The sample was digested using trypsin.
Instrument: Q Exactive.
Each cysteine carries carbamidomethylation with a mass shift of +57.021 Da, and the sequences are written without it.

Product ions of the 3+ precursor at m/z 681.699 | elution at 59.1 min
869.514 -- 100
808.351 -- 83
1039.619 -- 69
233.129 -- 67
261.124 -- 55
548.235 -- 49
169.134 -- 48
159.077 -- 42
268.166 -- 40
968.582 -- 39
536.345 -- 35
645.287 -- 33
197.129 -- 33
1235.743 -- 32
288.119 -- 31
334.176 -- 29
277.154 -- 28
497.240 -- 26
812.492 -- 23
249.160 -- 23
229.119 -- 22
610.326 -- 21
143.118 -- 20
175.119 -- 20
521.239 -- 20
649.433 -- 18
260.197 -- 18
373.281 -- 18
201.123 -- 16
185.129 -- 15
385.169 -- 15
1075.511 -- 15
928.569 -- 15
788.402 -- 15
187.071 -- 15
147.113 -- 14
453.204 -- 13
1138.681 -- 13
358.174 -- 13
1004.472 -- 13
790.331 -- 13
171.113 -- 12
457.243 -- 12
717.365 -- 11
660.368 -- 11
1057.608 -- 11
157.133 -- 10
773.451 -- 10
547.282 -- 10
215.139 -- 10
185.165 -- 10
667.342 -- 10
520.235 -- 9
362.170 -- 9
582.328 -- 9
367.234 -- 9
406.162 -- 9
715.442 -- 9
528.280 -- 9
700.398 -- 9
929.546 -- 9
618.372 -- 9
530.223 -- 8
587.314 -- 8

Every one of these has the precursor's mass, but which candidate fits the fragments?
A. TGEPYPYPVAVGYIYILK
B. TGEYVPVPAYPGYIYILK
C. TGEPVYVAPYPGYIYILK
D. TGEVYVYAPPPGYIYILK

Answer: A

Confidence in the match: very strong
Fragment matches:
143.118  internal VA-28
147.113  y1
159.077  b2
169.134  internal PV-28
171.113  internal VA
187.071  internal GE
197.129  internal PV
233.129  internal PY-28
249.160  internal YI-28
260.197  y2
261.124  internal PY
268.166  internal PVA
277.154  internal YI
288.119  b3
334.176  internal GYI
358.174  internal PYP
367.234  internal PVAV
373.281  y3
385.169  b4
457.243  internal PYPV
497.240  internal GYIY
521.239  internal PYPY
528.280  internal PYPVA
530.223  b5-18
536.345  y4
548.235  b5
618.372  y11(2+)
645.287  b6
649.433  y5
717.365  internal PYPYPV
808.351  b7
812.492  y6
869.514  y7
968.582  y8
1004.472  b9
1039.619  y9
1075.511  b10
1138.681  y10
1235.743  y11